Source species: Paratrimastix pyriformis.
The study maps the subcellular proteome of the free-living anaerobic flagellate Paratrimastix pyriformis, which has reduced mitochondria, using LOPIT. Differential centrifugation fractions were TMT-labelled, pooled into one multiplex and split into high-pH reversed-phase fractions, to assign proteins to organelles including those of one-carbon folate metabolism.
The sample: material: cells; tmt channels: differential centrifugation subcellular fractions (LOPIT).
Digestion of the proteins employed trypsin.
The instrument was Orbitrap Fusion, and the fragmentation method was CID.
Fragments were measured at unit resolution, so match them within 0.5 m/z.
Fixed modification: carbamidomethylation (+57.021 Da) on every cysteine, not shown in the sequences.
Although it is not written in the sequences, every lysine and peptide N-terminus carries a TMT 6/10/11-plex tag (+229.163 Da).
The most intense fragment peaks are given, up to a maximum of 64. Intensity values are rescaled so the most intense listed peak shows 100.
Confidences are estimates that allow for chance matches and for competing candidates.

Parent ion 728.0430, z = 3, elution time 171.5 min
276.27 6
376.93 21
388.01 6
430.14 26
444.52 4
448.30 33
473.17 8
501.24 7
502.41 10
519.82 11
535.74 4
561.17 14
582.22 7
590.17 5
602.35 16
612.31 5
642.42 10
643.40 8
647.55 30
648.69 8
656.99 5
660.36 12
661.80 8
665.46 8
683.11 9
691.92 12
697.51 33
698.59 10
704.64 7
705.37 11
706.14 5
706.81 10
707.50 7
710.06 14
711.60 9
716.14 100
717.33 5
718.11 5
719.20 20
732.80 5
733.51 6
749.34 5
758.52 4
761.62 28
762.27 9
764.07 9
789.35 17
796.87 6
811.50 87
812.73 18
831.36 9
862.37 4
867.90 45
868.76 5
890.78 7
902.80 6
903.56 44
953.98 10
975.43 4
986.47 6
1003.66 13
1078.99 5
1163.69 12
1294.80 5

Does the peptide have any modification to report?
No modification to report.

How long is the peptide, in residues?
A total of 17 residues.

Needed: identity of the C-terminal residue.
Residue: arginine (R).

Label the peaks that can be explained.
276.27 is y2 | 376.93 is y3 | 448.30 is y4 | 561.17 is y5 | 660.36 is y6 | 789.35 is y7 | 590.17 is y10²⁺ | 1003.66 is b7 | 1163.69 is b8 | 697.51 is b10²⁺ | 762.27 is b11²⁺ | 811.50 is b12²⁺ | 867.90 is b13²⁺ | 903.56 is b14²⁺ | 953.98 is b15²⁺ | 430.14 is y4-H2O | 642.42 is y6-H2O | 501.24 is y9-H2O²⁺ | 862.37 is a6

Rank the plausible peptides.
LETMDALCMVEVLATTR
Est. probability: 0.99